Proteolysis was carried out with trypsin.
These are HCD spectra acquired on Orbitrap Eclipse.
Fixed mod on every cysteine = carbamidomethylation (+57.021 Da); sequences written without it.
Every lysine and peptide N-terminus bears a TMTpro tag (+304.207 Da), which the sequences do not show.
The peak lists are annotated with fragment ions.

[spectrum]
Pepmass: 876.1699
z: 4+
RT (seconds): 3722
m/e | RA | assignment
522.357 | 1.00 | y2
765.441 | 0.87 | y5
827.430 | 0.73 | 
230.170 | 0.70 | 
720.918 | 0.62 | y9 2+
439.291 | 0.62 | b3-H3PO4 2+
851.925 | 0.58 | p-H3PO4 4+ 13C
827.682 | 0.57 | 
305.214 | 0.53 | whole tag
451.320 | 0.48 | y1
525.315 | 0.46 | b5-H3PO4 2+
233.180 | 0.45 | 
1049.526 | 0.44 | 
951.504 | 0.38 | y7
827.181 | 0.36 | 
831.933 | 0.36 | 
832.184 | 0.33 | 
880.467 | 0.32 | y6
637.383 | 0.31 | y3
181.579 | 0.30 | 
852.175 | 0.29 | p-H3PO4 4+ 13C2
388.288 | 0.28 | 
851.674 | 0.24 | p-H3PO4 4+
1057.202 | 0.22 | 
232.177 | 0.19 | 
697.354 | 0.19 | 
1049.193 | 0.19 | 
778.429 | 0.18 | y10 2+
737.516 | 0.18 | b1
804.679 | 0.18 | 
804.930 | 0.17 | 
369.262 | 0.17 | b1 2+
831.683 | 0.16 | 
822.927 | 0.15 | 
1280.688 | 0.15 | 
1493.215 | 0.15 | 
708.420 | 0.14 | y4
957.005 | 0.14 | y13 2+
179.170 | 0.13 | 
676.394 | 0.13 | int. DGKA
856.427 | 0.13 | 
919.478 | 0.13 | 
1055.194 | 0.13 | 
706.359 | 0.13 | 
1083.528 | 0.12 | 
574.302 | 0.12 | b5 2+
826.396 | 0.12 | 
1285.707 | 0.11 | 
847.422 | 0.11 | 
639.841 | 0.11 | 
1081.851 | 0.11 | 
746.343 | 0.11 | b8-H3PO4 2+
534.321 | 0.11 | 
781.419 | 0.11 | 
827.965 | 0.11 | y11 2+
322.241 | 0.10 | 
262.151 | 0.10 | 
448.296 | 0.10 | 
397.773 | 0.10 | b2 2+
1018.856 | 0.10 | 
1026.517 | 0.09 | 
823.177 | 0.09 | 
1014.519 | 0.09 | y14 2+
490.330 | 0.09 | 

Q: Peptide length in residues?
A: Peptide length = 21 residues.

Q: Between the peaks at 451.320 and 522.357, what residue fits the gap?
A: Gap 71.037: alanine (A), residue mass 71.037.

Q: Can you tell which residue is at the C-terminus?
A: That is lysine (K).

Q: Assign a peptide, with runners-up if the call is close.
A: {"KGT(+79.97)GDCS(+79.97)DEEVDGKADGADAK": "99%"}

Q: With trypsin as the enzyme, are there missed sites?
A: n = 2; after K1 and K14.

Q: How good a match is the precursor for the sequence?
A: Error -0.6 ppm vs. calculated m/z 876.1704.

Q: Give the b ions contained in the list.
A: b1, b2 and b5.